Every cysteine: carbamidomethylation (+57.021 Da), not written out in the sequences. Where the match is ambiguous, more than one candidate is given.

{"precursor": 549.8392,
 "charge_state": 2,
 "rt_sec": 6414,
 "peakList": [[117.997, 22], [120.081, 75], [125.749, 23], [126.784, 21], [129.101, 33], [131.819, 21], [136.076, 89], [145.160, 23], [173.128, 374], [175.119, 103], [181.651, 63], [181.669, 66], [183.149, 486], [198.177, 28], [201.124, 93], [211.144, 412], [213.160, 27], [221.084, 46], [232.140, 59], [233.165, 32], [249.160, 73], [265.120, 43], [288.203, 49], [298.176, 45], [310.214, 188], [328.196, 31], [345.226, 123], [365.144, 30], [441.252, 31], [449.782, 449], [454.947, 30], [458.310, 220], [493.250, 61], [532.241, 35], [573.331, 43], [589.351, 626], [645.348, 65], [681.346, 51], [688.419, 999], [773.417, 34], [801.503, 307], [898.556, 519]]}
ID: SLPLVMLIGR
Estimated confidence: 0.99
Other contenders: none found
Molecular formula: C50H91N13O12S
Precursor error: +0.7 ppm
Share of listed intensity explained: 83%
Cleavages seen: 8 of 9
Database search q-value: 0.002
Observed mass: 1097.664 Da
Peak annotations: 173.128 (a2); 175.119 (y1); 183.149 (internal-LP-CO); 201.124 (b2); 211.144 (internal-LP); 213.160 (internal-LV); 232.140 (y2); 298.176 (b3); 310.214 (internal-PLV); 328.196 (y3-NH3); 345.226 (y3); 441.252 (internal-PLVM); 449.782 (y8^2+); 458.310 (y4); 589.351 (y5); 688.419 (y6); 801.503 (y7); 898.556 (y8)

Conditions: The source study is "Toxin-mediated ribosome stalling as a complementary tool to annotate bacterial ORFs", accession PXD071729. The specimen is from Mycobacterium tuberculosis H37Rv. The proteins underwent trypsin digestion. Measured on Orbitrap Eclipse.